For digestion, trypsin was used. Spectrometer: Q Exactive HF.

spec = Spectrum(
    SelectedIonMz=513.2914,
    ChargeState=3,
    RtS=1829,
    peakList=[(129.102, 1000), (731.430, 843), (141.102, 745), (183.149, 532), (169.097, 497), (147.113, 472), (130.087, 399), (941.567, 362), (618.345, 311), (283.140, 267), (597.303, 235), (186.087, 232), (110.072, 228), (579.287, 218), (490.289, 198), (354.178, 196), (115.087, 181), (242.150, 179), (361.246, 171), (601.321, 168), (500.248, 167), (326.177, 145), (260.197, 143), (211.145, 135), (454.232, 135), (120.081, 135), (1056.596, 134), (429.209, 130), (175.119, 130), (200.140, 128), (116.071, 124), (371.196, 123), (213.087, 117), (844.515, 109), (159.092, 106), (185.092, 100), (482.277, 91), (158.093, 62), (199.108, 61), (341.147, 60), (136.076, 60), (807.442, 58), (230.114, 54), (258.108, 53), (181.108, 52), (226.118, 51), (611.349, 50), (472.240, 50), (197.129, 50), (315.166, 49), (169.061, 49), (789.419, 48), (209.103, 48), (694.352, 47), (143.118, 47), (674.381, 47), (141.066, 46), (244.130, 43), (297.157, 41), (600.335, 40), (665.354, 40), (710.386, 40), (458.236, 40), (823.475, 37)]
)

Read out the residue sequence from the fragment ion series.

With m/z 513.2914 and charge 3+, the precursor has a neutral mass of 1536.852 Da.

y ions, from the C-terminus, starting at water plus a proton (19.018):
y1 147.113: +128.095 = K
y2 260.197: +113.084 = L/I
y3 361.246: +101.049 = T
y4 490.289: +129.043 = E
y5 618.345: +128.056 = Q
y6 731.430: +113.085 = L/I
y7 844.515: +113.085 = L/I
y8 941.567: +97.052 = P
y9 1056.596: +115.029 = D
Last y -> MH+ (whole peptide): 481.26 = residues not identified by this step

b-ion series, N-terminus onward, starting at 1.007 (a proton):
b2 169.097: +168.090 = a gap (could be A + P, in either order)
b3 283.140: +114.043 = N
b4 354.178: +71.038 = A
b5 482.277: +128.099 = K
b6 597.303: +115.026 = D
b7 694.352: +97.049 = P
b8 807.442: +113.090 = L/I

Putting the steps together: [168.090 Da]NAKDPLLQETLK. This is not a full sequence. Leu and Ile weigh the same, so both are written L.

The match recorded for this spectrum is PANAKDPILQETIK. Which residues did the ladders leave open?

The gap of 168.090 is PA, calculated 168.090.
Calculated mass 1536.851 Da; observed 1536.852 Da.

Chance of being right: 99%
Fragment matches: 129.102 -> y1-H2O; 130.087 -> y1-NH3; 141.102 -> a2; 147.113 -> y1; 158.093 -> AN-CO internal; 169.097 -> b2; 183.149 -> PI-CO internal; 185.092 -> DP-CO internal; 186.087 -> AN internal; 200.140 -> AK internal; 211.145 -> PI internal; 213.087 -> DP internal; 230.114 -> QE-CO internal; 242.150 -> LQ internal; 244.130 -> KD internal; 258.108 -> QE internal; 260.197 -> y2; 283.140 -> b3; 315.166 -> AKD internal; 354.178 -> b4; 361.246 -> y3; 429.209 -> NAKD internal; 472.240 -> LQET internal; 482.277 -> b5; 490.289 -> y4; 579.287 -> b6-H2O; 597.303 -> b6; 600.335 -> y5-H2O; 601.321 -> y5-NH3; 618.345 -> y5; 694.352 -> b7; 731.430 -> y6; 789.419 -> b8-H2O; 807.442 -> b8; 844.515 -> y7; 941.567 -> y8; 1056.596 -> y9